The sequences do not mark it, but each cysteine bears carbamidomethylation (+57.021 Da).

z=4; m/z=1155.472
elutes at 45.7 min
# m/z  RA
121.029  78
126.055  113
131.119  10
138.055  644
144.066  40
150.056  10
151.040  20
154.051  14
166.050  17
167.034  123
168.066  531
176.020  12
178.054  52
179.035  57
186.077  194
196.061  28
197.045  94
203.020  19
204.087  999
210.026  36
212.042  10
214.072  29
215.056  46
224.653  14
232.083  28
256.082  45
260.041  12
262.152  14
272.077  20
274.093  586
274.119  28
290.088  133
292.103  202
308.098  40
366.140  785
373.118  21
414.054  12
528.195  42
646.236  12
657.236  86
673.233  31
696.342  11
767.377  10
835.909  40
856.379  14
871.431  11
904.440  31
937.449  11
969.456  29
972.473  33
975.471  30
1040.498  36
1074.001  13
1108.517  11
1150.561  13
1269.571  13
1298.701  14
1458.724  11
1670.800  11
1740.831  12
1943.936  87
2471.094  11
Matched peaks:
| m/z | ion |
|---|---|
| 262.152 | y2 |
| 274.119 | b2 |
| 646.236 | b5 |
| 856.379 | b7 |
| 969.456 | b8 |
| 1040.498 | b9 |
| 138.055 | HexNAc fragment oxonium |
| 144.066 | HexNAc fragment oxonium |
| 168.066 | HexNAc-2H2O oxonium |
| 186.077 | HexNAc-H2O oxonium |
| 204.087 | HexNAc oxonium |
| 274.093 | NeuAc-H2O oxonium |
| 290.088 | NeuGc-H2O oxonium |
| 292.103 | NeuAc oxonium |
| 308.098 | NeuGc oxonium |
| 366.140 | HexHexNAc oxonium |
| 528.195 | Hex2HexNAc oxonium |
| 657.236 | HexHexNAcNeuAc oxonium |
| 972.473 | Y1 2+ |
| 1074.001 | Y2 2+ |
| 1740.831 | Y0 |
| 1943.936 | Y1 |
| 2471.094 | Y4 |
| 373.118 | internal CPD |
| 696.342 | internal PDCPLL |
Sequences that fit:
1) LCPDCPLLAPLN[+2876.9950]DSR via the M+1 peak [high]
Formula: C182H297N29O104S2 | Theoretical neutral mass: 4616.8285 Da | Matched intensity: 80% | Bond coverage: 6 of 14

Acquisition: The material is from Homo sapiens. Experimental condition: material: conditioned medium; extract: GFP-trap immunoprecipitation after DTBP cross-linking. Protease for the digest: trypsin. These are HCD spectra acquired on Q Exactive HF.